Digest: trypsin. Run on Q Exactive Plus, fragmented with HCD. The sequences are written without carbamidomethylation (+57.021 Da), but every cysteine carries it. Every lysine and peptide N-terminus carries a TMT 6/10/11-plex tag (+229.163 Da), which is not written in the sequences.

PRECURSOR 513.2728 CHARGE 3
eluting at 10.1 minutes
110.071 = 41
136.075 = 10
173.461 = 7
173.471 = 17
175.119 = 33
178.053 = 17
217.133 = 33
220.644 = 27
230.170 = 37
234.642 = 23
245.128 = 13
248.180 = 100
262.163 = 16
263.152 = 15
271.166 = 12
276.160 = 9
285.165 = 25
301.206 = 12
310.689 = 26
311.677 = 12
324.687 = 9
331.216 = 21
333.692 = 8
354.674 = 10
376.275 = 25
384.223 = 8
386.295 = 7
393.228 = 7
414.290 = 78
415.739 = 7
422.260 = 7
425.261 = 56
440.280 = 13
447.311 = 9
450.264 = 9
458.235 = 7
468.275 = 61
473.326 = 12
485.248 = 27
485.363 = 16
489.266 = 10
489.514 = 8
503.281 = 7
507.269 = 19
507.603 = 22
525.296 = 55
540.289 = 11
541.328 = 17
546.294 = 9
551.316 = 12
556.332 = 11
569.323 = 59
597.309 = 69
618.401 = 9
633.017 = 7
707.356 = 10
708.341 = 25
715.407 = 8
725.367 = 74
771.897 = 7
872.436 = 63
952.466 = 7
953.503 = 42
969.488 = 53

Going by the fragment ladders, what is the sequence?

The precursor ion (m/z 513.2728, charge 3+) has a neutral mass of 1536.797 Da.

From a start of water plus a proton (19.018), the y ions read from the C-terminal end:
y1 175.119: +156.101 = R
y3 425.261: +250.142 = a gap, perhaps H + L/I
y4 540.289: +115.028 = D
y5 597.309: +57.020 = G
y6 725.367: +128.058 = Q
y7 872.436: +147.069 = F
y8 969.488: +97.052 = P
Remaining mass between the last y ion and MH+: 568.32 = an unassigned stretch

b-ion ladder, read starting at the N-terminus, from a single proton (1.007):
b1 331.216: +330.209 = T with the terminal +229.16
b2 468.275: +137.059 = H
b3 569.323: +101.048 = T

Combined: THTPFQGD<250.142>R. These steps give only the mass of each gap.

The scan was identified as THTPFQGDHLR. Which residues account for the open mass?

HL weighs 250.143, for the gap of 250.142.
Its calculated mass is 1536.800 Da, and the precursor gives 1536.797.

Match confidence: 99%
Explained peaks:
* 110.071 = H immonium
* 175.119 = y1
* 217.133 = internal PF-CO
* 230.170 = cleaved tag
* 234.642 = b2²⁺
* 245.128 = internal PF
* 276.160 = b3-H2O²⁺
* 285.165 = b3²⁺
* 324.687 = b4-H2O²⁺
* 331.216 = b1
* 333.692 = b4²⁺
* 354.674 = y6-NH3²⁺
* 425.261 = y3
* 440.280 = a2
* 450.264 = b2-H2O
* 468.275 = b2
* 485.248 = y8²⁺
* 507.269 = precursor-H2O³⁺
* 507.603 = precursor-NH3³⁺
* 540.289 = y4
* 541.328 = a3
* 551.316 = b3-H2O
* 569.323 = b3
* 597.309 = y5
* 707.356 = y6-H2O
* 708.341 = y6-NH3
* 725.367 = y6
* 872.436 = y7
* 952.466 = y8-NH3
* 969.488 = y8